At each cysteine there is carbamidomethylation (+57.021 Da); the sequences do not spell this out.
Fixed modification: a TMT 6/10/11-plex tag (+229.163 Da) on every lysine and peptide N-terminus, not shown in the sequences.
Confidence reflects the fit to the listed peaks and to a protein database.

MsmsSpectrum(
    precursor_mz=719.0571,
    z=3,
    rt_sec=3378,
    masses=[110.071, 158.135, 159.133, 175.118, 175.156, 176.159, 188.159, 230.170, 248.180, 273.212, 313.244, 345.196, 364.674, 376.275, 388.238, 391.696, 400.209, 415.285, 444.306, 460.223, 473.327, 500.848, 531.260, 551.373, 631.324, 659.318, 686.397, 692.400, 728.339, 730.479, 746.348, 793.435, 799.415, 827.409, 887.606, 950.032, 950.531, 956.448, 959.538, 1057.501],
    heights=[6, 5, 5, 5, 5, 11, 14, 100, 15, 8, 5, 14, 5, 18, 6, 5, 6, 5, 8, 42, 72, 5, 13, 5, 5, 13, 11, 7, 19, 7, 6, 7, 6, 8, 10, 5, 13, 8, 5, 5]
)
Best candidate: DDAQS(+79.97)VETLGKPK
Conf.: very likely, 95%
Modifications: phosphorylation on S5
Formula: C82[13C]12H159N19[15N]3O32P
Precursor mass error: -2.2 ppm
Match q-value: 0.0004
Organism: Homo sapiens
Measured neutral mass: 2154.149 Da
Order taken from the database: S5-E7, G10-K11
Annotation: 230.170: intact tag, 345.196: b(1), 376.275: y(1), 415.285: int. GK, 444.306: y(4)++, 460.223: b(2), 473.327: y(2), 500.848: y(5)++, 531.260: b(3), 551.373: y(6)++, 631.324: a(4), 659.318: b(4), 686.397: prec-H3PO4+++, 728.339: b(5)-H3PO4, 827.409: b(6)-H3PO4, 887.606: y(4), 956.448: b(7)-H3PO4, 1057.501: b(8)-H3PO4

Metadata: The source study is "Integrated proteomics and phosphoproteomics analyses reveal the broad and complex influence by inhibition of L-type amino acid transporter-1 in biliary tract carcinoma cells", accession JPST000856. Sample source (organism): Homo sapiens. Conditions of this sample: strain: KKU-213; material: biliary tract cancer cells; extract: IMAC phosphopeptide enrichment. Digestion was done with trypsin. Instrument for these spectra: Q Exactive.